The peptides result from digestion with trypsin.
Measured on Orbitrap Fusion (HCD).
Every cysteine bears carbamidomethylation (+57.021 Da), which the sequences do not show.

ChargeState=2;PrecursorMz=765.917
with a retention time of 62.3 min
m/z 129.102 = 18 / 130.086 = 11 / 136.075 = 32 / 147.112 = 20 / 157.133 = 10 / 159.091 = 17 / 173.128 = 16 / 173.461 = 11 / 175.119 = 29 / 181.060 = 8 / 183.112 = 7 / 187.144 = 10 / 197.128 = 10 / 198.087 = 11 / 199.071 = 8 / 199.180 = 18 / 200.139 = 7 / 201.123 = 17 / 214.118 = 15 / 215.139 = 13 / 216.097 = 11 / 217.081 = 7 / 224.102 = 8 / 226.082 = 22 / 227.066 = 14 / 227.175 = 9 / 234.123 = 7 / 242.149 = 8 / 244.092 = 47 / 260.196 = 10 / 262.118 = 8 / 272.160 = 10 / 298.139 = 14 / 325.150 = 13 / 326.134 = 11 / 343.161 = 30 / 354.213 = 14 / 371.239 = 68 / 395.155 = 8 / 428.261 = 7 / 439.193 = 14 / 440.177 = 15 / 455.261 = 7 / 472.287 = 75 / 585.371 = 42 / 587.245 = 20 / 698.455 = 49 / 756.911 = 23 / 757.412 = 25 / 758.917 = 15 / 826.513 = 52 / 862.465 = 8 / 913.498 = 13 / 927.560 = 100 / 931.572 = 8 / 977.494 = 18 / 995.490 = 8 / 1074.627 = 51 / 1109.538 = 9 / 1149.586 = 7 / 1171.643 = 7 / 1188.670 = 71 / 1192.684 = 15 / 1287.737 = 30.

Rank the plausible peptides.
#1 QDVNFTQLITPVR (confidence 0.99)

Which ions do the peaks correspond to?
y1 at 175.119; internal-IT-CO at 187.144; internal-PV at 197.128; internal-LI-CO at 199.180; internal-VN at 214.118; internal-IT at 215.139; a2 at 216.097; b2-H2O at 226.082; b2-NH3 at 227.066; internal-LI at 227.175; internal-NF-CO at 234.123; internal-QL at 242.149; b2 at 244.092; internal-NF at 262.118; b3-H2O at 325.150; b3-NH3 at 326.134; b3 at 343.161; y3-NH3 at 354.213; y3 at 371.239; b4-H2O at 439.193; b4-NH3 at 440.177; y4-NH3 at 455.261; y4 at 472.287; y5 at 585.371; b5-NH3 at 587.245; y6 at 698.455; parent-H2O²⁺ at 756.911; parent-H2O²⁺+i at 757.412; y7 at 826.513; y8 at 927.560; y9 at 1074.627; y10-NH3 at 1171.643; y10 at 1188.670; y11 at 1287.737

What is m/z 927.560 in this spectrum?
The ion observed at m/z 927.560 is y8. It represents the last 8 residues (TQLITPVR), charge 1+.

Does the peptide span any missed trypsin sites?
Zero missed sites.

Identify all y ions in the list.
y1, y3, y4, y5, y6, y7, y8, y9, y10 and y11.

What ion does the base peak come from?
m/z 927.560 is identified as y8, representing the last 8 residues (TQLITPVR), charge 1+.